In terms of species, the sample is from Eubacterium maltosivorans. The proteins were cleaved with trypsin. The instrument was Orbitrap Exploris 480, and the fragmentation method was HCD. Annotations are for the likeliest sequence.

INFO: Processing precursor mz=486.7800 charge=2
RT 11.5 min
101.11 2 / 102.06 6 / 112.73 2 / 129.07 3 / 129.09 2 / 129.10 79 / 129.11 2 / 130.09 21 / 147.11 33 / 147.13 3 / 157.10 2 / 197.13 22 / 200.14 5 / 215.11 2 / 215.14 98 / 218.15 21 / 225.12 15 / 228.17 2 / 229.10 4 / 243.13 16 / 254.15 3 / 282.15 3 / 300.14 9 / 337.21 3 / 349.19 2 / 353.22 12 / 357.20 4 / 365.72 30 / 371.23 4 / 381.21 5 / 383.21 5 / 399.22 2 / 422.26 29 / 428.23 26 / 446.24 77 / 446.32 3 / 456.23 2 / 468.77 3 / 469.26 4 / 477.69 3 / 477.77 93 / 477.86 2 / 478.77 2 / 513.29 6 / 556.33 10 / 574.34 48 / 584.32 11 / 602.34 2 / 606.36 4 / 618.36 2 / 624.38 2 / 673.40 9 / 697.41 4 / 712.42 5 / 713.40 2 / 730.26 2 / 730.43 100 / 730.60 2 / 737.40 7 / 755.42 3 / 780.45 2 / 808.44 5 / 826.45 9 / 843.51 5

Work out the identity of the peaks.
y1 +K = 147.11, y2 +A = 218.15, y3 +M = 349.19, y4 +P = 446.24, y5 +K = 574.34, y6 +V = 673.40, y6++ = 337.21, y7 +G = 730.43, y7++ = 365.72, y8 +L = 843.51, y8++ = 422.26, b2 +EL = 243.13, b4 +GV = 399.22, b7 +KPM = 755.42, b8 +A = 826.45, y1-H2O = 129.10, y1-NH3 = 130.09, y2-H2O = 200.14, y4-H2O = 428.23, y4-NH3++ = 215.11, y7-NH3 = 713.40, b2-H2O = 225.12, b3-H2O = 282.15, b4-H2O = 381.21, b6-H2O = 606.36, b7-H2O = 737.40, b8-H2O = 808.44, a1 = 102.06, a2 = 215.14, a4 = 371.23, prec-H2O++ = 477.77, internal-GV = 157.10, internal-VK = 228.17, internal-PM = 229.10, internal-KPM = 357.20, immonium K = 101.11

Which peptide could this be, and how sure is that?
1. ELGVKPMAK: firm

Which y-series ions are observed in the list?
y1, y2, y3, y4, y5, y6, y7 and y8.